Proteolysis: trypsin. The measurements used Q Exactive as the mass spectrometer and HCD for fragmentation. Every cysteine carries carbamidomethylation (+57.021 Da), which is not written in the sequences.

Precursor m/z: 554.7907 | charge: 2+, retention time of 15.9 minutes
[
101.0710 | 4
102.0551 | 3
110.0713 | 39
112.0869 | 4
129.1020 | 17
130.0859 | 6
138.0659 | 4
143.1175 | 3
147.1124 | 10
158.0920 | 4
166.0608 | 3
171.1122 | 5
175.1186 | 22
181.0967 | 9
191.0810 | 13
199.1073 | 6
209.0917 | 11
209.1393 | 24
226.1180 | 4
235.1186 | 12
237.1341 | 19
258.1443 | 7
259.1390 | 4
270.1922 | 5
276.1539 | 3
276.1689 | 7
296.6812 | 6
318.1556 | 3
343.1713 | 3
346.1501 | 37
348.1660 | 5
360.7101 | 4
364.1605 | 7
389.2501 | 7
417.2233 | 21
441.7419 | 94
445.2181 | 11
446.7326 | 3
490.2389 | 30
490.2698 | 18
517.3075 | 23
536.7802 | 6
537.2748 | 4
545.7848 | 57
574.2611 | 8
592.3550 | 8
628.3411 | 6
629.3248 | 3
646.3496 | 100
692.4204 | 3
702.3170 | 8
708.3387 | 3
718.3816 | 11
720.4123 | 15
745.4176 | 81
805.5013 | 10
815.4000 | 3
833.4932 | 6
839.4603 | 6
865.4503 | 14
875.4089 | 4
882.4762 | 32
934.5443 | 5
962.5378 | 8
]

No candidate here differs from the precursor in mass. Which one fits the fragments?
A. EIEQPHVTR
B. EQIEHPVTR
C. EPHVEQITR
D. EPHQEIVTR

EPHVEQITR, labeled C.

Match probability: 0.99
Explained peaks: [(101.07, "immonium Q"), (102.06, "a1"), (110.07, "immonium H"), (112.09, "immonium R-NH3"), (158.09, "y1-NH3"), (175.12, "y1"), (199.11, "a2"), (209.09, "b2-H2O"), (209.14, "int(HV-CO)"), (235.12, "int(PH)"), (237.13, "int(HV)"), (259.14, "y2-NH3"), (276.17, "y2"), (346.15, "b3-H2O"), (364.16, "b3"), (389.25, "y3"), (441.74, "y7++"), (445.22, "b4-H2O"), (490.27, "y8++"), (517.31, "y4"), (545.78, "p-H2O++"), (574.26, "b5-H2O"), (628.34, "y5-H2O"), (629.32, "y5-NH3"), (646.35, "y5"), (702.32, "b6-H2O"), (745.42, "y6"), (815.40, "b7-H2O"), (865.45, "y7-NH3"), (882.48, "y7")]
Probably mixed in: RLPPQQIEK, 2+, precursor 554.83. Ions: y1 147.11, b2 270.19, y2 276.15, b5 592.36, b6 720.41, b7 833.49, y7 839.46, b8 962.54